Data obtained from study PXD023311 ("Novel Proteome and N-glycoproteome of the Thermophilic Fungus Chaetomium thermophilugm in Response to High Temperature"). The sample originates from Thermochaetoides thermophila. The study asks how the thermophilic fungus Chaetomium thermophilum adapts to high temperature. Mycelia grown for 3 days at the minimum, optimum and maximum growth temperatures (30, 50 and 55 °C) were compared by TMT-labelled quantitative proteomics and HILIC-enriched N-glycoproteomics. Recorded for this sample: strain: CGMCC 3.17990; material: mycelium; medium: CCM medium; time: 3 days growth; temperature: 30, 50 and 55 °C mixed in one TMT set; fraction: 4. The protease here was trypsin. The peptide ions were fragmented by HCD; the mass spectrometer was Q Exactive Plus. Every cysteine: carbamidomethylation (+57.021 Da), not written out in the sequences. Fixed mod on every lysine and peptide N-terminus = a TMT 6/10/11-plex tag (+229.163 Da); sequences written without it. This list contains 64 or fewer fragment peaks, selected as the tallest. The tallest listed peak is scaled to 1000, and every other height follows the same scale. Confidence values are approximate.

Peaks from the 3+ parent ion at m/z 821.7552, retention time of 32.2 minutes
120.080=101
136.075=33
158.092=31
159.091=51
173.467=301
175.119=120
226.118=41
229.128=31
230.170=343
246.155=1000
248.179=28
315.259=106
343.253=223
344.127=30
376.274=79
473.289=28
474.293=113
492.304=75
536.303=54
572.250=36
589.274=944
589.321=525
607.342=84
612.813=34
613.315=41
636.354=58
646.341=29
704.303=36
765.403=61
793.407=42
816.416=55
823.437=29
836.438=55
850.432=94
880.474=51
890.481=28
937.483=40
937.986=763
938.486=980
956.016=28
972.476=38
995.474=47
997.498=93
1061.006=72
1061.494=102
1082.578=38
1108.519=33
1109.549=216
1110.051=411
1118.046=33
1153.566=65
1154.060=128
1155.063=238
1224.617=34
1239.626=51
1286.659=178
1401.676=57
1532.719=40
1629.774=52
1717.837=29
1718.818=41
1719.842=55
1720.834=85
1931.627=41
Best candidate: IMN[Deamidated]GFGFIEYKDPMDAR
Confidence: firm
Mods: deamidation on N3
Formula: C106[13C]8H173N23[15N]2O31S2
Error: +2.3 ppm
Backbone bonds with an ion: 12 of 16
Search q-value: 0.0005
Species: Chaetomium thermophilum
Order not shown by the fragments: I8-E9, Y10-K11, P13-D15
Labelled peaks:
120.080=101 immonium F
136.075=33 immonium Y
158.092=31 y1-NH3
159.091=51 unassigned
173.467=301 unassigned
175.119=120 y1
226.118=41 unassigned
229.128=31 y2-NH3
230.170=343 intact tag
246.155=1000 y2
248.179=28 unassigned
315.259=106 a1
343.253=223 b1
344.127=30 int DPM
376.274=79 unassigned
473.289=28 int KD
474.293=113 b2
492.304=75 unassigned
536.303=54 unassigned
572.250=36 y5-NH3
589.274=944 y5
589.321=525 b3
607.342=84 unassigned
612.813=34 y8²⁺
613.315=41 y8²⁺ M+1
636.354=58 int YKD
646.341=29 b4
704.303=36 y6
765.403=61 unassigned
793.407=42 b5
816.416=55 unassigned
823.437=29 unassigned
836.438=55 unassigned
850.432=94 b6
880.474=51 b11²⁺
890.481=28 unassigned
937.483=40 unassigned
937.986=763 b12²⁺
938.486=980 b12²⁺ M+1
956.016=28 unassigned
972.476=38 unassigned
995.474=47 y15²⁺
997.498=93 b7
1061.006=72 y16²⁺
1061.494=102 unassigned
1082.578=38 unassigned
1108.519=33 unassigned
1109.549=216 b15²⁺
1110.051=411 b15²⁺ M+1
1118.046=33 unassigned
1153.566=65 unassigned
1154.060=128 unassigned
1155.063=238 unassigned
1224.617=34 y8
1239.626=51 b9
1286.659=178 unassigned
1401.676=57 unassigned
1532.719=40 unassigned
1629.774=52 unassigned
1717.837=29 unassigned
1718.818=41 unassigned
1719.842=55 unassigned
1720.834=85 unassigned
1931.627=41 unassigned